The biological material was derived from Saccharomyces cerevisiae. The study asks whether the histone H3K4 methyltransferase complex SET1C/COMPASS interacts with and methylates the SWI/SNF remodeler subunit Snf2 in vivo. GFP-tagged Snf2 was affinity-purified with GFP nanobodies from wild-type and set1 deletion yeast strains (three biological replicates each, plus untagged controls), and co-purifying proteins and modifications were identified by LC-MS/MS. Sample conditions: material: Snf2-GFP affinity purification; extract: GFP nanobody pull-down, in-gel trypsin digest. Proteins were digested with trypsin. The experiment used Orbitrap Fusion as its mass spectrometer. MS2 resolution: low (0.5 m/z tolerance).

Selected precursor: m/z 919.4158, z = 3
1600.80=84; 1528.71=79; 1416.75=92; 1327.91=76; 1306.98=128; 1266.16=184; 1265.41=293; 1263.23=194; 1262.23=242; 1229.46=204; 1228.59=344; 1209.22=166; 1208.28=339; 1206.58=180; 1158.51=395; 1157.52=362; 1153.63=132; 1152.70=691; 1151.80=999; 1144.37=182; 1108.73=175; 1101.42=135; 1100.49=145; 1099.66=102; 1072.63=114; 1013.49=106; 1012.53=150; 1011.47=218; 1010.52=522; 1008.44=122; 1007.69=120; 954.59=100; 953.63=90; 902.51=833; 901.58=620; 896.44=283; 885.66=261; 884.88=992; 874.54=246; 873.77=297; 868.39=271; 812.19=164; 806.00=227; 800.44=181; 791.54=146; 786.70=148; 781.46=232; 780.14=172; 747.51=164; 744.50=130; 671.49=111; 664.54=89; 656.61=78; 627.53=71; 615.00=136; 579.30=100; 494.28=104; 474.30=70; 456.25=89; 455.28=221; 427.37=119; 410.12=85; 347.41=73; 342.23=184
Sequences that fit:
- INNISAEDRADTDLAM[Oxidation]NDD[Carbamidomethyl]DFLSK (doubtful, 35%)
- INNISAEDRADTDLAM[Oxidation]NDDD[Carbamidomethyl]FLSK (doubtful, 35%)
- INNISAEDRADTDLAM[Oxidation]ND[Carbamidomethyl]DDFLSK (doubtful, 5%)
Ion assignments, assuming the first:
| m/z | ion |
|---|---|
| 342.23 | b_3 |
| 347.41 | y_3 |
| 455.28 | b_4 |
| 456.25 | b_4 iso1 |
| 494.28 | y_4 |
| 579.30 | y_9++ |
| 615.00 | y_10++ |
| 671.49 | y_11++ |
| 781.46 | y_6 |
| 791.54 | b_15-H2O++ |
| 800.44 | b_15++ |
| 806.00 | y_21+++ |
| 896.44 | y_7 |
| 1010.52 | y_8 |
| 1011.47 | y_8 iso1 |
| 1072.63 | y_18++ |
| 1151.80 | y_20++ |
| 1157.52 | y_9 |
| 1208.28 | y_21++ |
| 1228.59 | y_10 |
| 1229.46 | y_10 iso1 |
| 1262.23 | b_22++ |
| 1265.41 | y_22++ |
| 1528.71 | b_14 |